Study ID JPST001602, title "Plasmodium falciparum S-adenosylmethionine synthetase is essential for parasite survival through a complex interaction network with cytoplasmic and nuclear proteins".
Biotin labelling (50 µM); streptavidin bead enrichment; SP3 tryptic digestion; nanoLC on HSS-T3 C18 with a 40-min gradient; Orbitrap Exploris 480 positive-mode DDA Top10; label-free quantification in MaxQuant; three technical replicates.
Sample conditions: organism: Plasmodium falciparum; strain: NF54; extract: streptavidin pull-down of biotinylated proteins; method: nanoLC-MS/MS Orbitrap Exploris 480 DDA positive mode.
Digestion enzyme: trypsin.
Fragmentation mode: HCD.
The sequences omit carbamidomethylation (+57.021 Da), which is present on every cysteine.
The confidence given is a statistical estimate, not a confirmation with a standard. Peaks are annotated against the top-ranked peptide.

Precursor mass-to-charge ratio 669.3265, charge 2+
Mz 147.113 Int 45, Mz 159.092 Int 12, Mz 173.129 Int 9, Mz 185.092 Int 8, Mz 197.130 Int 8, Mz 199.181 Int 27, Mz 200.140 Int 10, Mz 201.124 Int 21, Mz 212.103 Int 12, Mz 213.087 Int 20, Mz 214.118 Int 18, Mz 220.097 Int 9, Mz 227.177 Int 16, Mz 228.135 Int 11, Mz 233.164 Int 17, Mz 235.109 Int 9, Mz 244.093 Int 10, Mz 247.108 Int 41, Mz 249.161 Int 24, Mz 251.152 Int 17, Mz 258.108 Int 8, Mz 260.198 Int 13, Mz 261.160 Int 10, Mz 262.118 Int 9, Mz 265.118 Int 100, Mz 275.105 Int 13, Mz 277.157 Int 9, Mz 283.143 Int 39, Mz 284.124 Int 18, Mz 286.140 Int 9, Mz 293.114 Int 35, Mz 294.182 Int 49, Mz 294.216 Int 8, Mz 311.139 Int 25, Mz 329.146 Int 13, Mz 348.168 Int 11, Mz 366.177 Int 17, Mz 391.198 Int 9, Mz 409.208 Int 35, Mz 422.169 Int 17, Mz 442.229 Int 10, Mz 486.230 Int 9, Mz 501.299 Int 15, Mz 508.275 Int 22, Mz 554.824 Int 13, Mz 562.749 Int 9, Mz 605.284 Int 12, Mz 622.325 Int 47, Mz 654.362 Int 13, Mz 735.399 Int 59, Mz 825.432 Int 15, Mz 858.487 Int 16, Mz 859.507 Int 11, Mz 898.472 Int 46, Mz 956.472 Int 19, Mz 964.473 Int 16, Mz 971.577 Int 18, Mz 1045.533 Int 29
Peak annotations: 147.113 [y1 +K], 294.182 [y2 +F], 409.208 [y3 +D], 508.275 [y4 +V], 622.325 [y5 +N], 735.399 [y6 +I], 898.472 [y7 +Y], 1045.533 [y8 +F], 293.114 [b2 +EY], 277.157 [y2-17], 391.198 [y3-18], 605.284 [y5-17], 275.105 [b2-18], 422.169 [b3-18], 265.118 [a2], 200.140 [internal IN-28], 214.118 [internal NV], 228.135 [internal IN], 283.143 [internal YF-28], 311.139 [internal YF], 329.146 [internal NVD], 442.229 [internal INVD]
Top hit: EYFYINVDFK, near certain, 99%
Modified residues: none
Elemental formula: C66H88N12O18
Error: +3.4 ppm
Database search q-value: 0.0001